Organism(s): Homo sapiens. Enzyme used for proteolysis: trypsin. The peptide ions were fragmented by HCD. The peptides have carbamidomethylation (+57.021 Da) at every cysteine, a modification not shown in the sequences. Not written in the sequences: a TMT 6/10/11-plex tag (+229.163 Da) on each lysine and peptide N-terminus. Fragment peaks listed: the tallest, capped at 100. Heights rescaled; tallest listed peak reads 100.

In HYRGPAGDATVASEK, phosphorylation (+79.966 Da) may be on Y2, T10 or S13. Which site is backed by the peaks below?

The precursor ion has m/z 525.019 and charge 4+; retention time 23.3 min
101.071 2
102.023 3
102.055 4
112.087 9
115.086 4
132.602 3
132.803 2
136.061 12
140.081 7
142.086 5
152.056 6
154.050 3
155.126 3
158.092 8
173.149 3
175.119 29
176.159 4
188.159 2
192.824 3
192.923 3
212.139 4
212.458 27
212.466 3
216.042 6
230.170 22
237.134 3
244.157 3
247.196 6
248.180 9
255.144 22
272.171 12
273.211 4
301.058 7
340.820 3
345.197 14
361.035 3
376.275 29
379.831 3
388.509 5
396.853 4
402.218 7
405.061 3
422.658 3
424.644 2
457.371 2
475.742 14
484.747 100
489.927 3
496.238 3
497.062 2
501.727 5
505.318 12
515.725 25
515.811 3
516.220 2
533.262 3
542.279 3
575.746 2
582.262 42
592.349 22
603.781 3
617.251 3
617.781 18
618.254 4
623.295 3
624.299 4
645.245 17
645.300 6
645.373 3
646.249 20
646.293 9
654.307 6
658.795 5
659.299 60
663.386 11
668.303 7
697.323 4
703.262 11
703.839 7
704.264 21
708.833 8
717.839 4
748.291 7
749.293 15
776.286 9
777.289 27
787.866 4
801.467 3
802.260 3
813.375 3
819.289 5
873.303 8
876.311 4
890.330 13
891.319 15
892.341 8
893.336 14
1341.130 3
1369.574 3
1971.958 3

What is seen for b8³⁺ at 388.509, b8²⁺ at 582.262 and b9²⁺ at 617.781 fits Y2 and does not fit T10. Placement on Y2 fits b8²⁺ at 582.262, y3 at 592.349 and b9²⁺ at 617.781; placement on S13 does not. Modification site Y2, peptide HY[Phospho]RGPAGDATVASEK.

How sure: 0.99
Peaks accounted for: 376.275 -> y1 | 505.318 -> y2 | 592.349 -> y3 | 663.386 -> y4 | 496.238 -> b6²⁺ | 582.262 -> b8²⁺ | 388.509 -> b8³⁺ | 617.781 -> b9²⁺ | 668.303 -> b10²⁺ | 717.839 -> b11²⁺ | 244.157 -> y2-H2O²⁺ | 645.373 -> y4-H2O | 659.299 -> b10-H2O²⁺ | 708.833 -> b11-H2O²⁺ | 787.866 -> b13-H2O²⁺ | 102.055 -> Imm-E | 112.087 -> Imm-R-NH3 | 216.042 -> Imm-Y(ph) | 230.170 -> whole tag